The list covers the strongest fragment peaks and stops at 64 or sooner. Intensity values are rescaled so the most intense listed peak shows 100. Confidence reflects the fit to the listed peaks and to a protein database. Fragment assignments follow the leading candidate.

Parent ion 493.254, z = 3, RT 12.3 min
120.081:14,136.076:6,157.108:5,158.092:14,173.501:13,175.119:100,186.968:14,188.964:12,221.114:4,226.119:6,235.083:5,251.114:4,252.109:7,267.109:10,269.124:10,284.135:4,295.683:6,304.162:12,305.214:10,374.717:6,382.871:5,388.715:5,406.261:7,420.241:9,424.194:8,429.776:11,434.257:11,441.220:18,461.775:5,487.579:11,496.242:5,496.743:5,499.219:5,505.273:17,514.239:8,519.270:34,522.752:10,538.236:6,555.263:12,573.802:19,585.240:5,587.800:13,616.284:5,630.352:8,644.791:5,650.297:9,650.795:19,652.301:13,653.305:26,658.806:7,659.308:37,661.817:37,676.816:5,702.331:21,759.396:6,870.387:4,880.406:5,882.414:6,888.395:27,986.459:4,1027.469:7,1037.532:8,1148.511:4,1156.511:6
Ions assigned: 175.119 = y1 +R; 304.162 = y2 +E; 441.220 = y3 +H; 221.114 = y3++; 555.263 = y4 +N; 702.331 = y5 +F; 888.395 = y7 +GE; 522.752 = y8++ +R; 434.257 = b1 +[TMTpro]-E; 295.683 = b2++ +R; 388.715 = b4++ +GE; 1037.532 = b6 +FN; 519.270 = b6++; 587.800 = b7++ +H; 157.108 = y1-H2O; 158.092 = y1-NH3; 424.194 = y3-NH3; 538.236 = y4-NH3; 870.387 = y7-H2O; 1027.469 = y8-NH3; 514.239 = y8-NH3++; 630.352 = b3-NH3; 759.396 = b4-NH3; 406.261 = a1; 487.579 = p-NH3+++; 252.109 = int NH; 267.109 = int HE; 120.081 = F immonium; 305.214 = whole tag
Possible identities:
#1 [TMTpro]-ERGEFNHER - 0.99
Monoisotopic mass: 1476.7394 Da
Matched intensity: 54%
Backbone bonds with an ion: 7 of 8
Order not fixed by the main ion series: G3-E4

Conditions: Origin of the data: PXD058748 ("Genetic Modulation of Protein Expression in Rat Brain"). Derived from Rattus norvegicus. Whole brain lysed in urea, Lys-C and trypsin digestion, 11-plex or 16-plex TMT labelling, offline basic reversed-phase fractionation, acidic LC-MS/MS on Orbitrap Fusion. Experimental condition: material: whole brain. Proteins were digested with trypsin. Tandem mass spectra were obtained on Orbitrap Fusion by means of HCD fragmentation.